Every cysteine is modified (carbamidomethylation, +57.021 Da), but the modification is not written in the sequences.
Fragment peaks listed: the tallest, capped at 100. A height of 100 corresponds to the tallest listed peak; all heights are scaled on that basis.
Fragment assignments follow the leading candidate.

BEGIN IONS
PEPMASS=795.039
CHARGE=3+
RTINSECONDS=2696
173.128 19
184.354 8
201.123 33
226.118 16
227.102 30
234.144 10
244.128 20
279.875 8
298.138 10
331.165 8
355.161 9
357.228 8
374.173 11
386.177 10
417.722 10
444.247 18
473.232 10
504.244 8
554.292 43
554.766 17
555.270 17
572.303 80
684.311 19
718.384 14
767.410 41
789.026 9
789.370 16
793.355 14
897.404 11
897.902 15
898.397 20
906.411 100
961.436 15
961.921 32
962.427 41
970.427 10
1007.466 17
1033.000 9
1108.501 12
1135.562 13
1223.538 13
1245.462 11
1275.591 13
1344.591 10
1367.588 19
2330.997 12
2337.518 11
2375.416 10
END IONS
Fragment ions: 173.128 = a2, 201.123 = b2, 226.118 = internal-QP, 227.102 = internal-PE, 234.144 = y2, 244.128 = internal-DK, 298.138 = b3-H2O, 331.165 = y3-NH3, 355.161 = internal-QPE, 374.173 = internal-PEF, 444.247 = b4, 473.232 = b8 2+, 504.244 = y9 2+, 554.292 = b5-H2O, 554.766 = y10 2+, 555.270 = b5-NH3, 572.303 = b5, 684.311 = y13 2+, 718.384 = y6, 789.026 = prec-H2O 3+, 789.370 = prec-NH3 3+, 793.355 = y15 2+, 897.404 = b17 2+, 897.902 = y17-NH3 2+, 898.397 = y17-NH3 2+ isotope, 906.411 = y17 2+, 961.436 = y18-H2O 2+, 961.921 = y18-NH3 2+, 962.427 = y18-NH3 2+ isotope, 970.427 = y18 2+, 1007.466 = y9, 1108.501 = y10, 1223.538 = y11, 1275.591 = b12, 1367.588 = y13
Suggested sequence: VTDKQPEFAGSDTSSDQNKNSK
Match probability: 99%
Alternative assignments: none
Molecular formula: C97H155N29O41; Explained intensity: 82%; Bond coverage: 12 of 21; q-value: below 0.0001; Protein match: Methyltransferase domain-containing protein (TRIADDRAFT_61335, B3SAP8); Residues: 84-105

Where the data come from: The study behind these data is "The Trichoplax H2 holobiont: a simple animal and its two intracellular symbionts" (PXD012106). The sample was prepared from Trichoplax sp. H2. Sample conditions: material: whole animals. Proteins were digested with trypsin. The spectra come from Q Exactive, and fragmentation was by HCD.